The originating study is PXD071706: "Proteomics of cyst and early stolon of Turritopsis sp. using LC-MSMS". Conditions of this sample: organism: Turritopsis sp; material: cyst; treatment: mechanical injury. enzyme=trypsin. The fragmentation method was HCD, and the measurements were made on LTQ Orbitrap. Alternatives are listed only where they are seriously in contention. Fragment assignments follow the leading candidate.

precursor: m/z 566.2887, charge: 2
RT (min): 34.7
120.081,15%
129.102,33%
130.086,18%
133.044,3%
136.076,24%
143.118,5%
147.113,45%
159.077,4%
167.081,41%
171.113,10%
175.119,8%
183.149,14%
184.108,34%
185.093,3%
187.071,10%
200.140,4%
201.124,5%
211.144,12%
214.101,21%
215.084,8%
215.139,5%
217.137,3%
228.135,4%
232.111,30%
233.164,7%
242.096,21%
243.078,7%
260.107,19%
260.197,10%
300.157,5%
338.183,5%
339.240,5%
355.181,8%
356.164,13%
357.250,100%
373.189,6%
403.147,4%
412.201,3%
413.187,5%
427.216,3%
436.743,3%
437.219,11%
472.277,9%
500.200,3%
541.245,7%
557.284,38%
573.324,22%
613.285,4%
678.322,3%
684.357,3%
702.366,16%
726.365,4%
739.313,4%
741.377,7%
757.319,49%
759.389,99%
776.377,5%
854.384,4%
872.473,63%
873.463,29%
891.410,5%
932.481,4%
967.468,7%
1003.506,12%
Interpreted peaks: 147.113 y1, 260.197 y2, 357.250 y3, 472.277 y4, 573.324 y5, 702.366 y6, 759.389 y7, 872.473 y8, 436.743 y8^2, 1003.506 y9, 260.107 b2, 373.189 b3, 129.102 y1-H2O, 130.086 y1-NH3, 339.240 y3-H2O, 684.357 y6-H2O, 741.377 y7-H2O, 242.096 b2-H2O, 243.078 b2-NH3, 355.181 b3-H2O, 356.164 b3-NH3, 412.201 b4-H2O, 413.187 b4-NH3, 541.245 b5-H2O, 757.319 b7-H2O, 232.111 a2, 557.284 parent-H2O^2, 143.118 int(LG-CO), 159.077 int(GE-CO), 171.113 int(LG), 183.149 int(PL-CO), 187.071 int(GE), 211.144 int(PL), 300.157 int(LGE), 403.147 int(GETD), 427.216 int(TDPL)
Plausible peptides:
* QMLGETDPLK (99%)
Bonds covered: 9 of 9
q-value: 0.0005